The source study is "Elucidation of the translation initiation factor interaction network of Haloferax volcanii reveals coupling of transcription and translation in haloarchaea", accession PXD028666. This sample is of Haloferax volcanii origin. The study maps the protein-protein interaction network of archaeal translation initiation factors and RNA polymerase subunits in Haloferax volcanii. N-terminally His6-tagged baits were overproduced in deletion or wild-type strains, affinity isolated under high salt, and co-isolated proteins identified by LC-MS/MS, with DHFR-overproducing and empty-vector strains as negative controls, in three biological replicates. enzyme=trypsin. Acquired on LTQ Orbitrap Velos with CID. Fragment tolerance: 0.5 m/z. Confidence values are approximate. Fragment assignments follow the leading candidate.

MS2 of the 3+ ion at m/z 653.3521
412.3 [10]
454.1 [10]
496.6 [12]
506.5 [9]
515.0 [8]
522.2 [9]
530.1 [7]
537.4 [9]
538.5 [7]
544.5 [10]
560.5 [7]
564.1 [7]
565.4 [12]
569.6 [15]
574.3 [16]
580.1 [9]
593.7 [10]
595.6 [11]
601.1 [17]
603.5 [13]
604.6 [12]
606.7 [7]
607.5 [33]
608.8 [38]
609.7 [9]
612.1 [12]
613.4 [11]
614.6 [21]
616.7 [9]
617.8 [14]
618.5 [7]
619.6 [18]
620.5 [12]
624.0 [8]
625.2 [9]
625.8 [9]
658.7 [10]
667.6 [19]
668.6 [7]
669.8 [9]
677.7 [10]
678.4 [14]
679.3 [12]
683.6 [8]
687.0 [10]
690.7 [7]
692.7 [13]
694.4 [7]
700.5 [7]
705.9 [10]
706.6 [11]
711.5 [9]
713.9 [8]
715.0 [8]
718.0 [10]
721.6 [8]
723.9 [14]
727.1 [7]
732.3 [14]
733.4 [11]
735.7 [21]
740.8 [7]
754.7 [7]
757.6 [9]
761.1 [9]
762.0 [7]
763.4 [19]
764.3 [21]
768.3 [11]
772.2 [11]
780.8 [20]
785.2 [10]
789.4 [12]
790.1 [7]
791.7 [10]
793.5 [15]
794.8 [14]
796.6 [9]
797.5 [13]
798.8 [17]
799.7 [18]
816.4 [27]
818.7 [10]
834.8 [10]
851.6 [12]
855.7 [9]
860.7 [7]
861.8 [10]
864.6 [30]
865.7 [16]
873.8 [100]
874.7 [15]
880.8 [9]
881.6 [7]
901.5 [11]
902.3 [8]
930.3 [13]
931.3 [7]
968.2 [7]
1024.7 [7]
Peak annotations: {"y5": 607.5, "y13 2+": 723.9, "b14 2+": 727.1, "y7": 793.5, "b7": 797.5, "y16-H2O 2+": 864.6, "y16 2+": 873.8, "y10": 1024.7}
Potential peptides:
- VLDALREHGSSSVTFLAR	very high, 99%
Error: -1.9 ppm | Backbone bonds with an ion: 7 of 17 | Protein: Helix-turn-helix domain-containing protein (FQA18_09180, A0A558GAX7) | Position in protein: 18-35 | Organism: Haloferax volcanii | Observed mass: 1957.034 Da | Stretches of unproven order: V1-L2, D3-L5, R6-E7, G9-S11, S12-V13, F15-R18